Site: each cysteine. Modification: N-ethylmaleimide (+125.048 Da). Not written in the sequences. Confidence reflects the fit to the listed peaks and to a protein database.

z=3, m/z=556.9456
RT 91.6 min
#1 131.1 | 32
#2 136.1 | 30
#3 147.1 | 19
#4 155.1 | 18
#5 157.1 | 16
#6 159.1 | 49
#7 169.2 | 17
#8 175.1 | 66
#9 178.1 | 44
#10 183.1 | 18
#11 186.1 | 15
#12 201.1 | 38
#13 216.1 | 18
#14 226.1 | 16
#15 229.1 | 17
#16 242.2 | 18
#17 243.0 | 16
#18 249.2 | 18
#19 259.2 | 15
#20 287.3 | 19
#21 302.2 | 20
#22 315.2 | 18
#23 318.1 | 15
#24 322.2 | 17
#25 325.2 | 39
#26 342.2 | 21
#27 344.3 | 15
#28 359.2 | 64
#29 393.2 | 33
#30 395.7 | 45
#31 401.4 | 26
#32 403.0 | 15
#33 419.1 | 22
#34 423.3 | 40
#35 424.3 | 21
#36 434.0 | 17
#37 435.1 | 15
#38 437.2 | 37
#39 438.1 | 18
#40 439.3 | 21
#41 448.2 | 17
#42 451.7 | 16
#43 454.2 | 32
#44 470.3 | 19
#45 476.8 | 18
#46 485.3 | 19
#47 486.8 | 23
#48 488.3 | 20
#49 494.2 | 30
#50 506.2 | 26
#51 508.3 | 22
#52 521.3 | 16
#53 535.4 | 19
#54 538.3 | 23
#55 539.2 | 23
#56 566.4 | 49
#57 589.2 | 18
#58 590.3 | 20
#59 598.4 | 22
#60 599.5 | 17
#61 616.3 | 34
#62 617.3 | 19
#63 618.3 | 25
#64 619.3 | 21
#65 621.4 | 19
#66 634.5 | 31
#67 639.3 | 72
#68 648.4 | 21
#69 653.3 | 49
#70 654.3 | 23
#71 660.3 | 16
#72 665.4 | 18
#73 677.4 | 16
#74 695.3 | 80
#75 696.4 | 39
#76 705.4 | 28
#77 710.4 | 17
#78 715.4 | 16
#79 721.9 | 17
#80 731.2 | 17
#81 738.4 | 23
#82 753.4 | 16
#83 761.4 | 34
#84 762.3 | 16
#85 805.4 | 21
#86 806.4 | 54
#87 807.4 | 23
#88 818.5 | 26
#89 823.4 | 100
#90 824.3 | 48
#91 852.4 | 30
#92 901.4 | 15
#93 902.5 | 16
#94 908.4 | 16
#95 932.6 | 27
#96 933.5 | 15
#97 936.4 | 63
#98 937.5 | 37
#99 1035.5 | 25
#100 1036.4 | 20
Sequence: SAGVATFVIQEEFDR
Certainty: very strong
Alternative assignments: nothing close
Modifications: none; Formula: C74H113N19O25; Monoisotopic mass: 1667.8155 Da; Bonds covered: 10 of 14; Measured neutral mass: 1667.815 Da; Order not fixed by the main ion series: S1-A2, A5-F7, F13-D14
Fragment ions:
- 175.1: y1
- 437.2: y3
- 566.4: y4
- 695.3: y5
- 823.4: y6
- 936.4: y7
- 1035.5: y8
- 159.1: b2
- 216.1: b3
- 315.2: b4
- 634.5: b7
- 157.1: y1-H2O
- 805.4: y6-H2O
- 715.4: b8-H2O
- 131.1: a2
- 696.4: y5 isotope
- 824.3: y6 isotope
- 937.5: y7 isotope
- 1036.4: y8 isotope

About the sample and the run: The study covers Homo sapiens and Mus musculus. Recorded for this sample: extract: in-gel tryptic digest. The sample was digested using trypsin. Which instrument and fragmentation? Orbitrap Fusion Lumos and HCD. Fragments were measured at unit resolution, so match them within 0.5 m/z.